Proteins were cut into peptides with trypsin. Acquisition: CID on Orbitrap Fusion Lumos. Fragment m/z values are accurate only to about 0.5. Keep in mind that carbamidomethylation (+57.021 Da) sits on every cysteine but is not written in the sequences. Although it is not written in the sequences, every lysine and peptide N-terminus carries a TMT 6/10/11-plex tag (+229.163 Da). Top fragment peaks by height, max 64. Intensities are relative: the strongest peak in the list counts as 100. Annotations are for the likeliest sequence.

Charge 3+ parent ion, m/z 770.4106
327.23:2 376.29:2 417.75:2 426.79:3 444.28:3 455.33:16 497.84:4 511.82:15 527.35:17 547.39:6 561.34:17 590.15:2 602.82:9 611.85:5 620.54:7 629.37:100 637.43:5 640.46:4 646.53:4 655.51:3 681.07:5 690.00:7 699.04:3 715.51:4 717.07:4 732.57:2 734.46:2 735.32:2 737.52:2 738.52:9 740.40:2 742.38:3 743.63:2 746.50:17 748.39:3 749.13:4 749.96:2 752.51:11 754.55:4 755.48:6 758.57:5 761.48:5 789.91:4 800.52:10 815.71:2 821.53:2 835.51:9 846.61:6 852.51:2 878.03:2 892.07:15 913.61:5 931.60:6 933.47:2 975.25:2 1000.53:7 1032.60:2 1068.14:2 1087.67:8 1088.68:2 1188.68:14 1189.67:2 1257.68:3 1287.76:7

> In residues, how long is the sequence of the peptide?
Peptide length = 20 residues.

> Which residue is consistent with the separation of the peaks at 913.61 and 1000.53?
Observed 86.92, residue mass 87.03, matched to serine (S).

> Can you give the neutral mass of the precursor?
With 1.00728 as the proton mass, (m/z − 1.00728) × 3 = 2308.210 Da.

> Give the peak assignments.
527.35 = y5, 640.46 = y6, 800.52 = y7, 913.61 = y8, 1000.53 = y9, 1087.67 = y10, 1188.68 = y11, 1287.76 = y12, 444.28 = b2, 715.51 = b5, 852.51 = b6, 426.79 = b6^2, 455.33 = b7^2, 511.82 = b8^2, 611.85 = b10^2, 699.04 = b12^2, 755.48 = b13^2, 835.51 = b14^2, 892.07 = b15^2, 1032.60 = b18^2, 1068.14 = b19^2, 602.82 = b10-H2O^2, 746.50 = b13-H2O^2, 931.60 = b16-H2O^2, 561.34 = b9^2 or y16^3, 1088.68 = y10 13C, 1189.67 = y11 13C

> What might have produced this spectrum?
VDSPSHGLVTSSLCIPSPAR (confidence 0.99)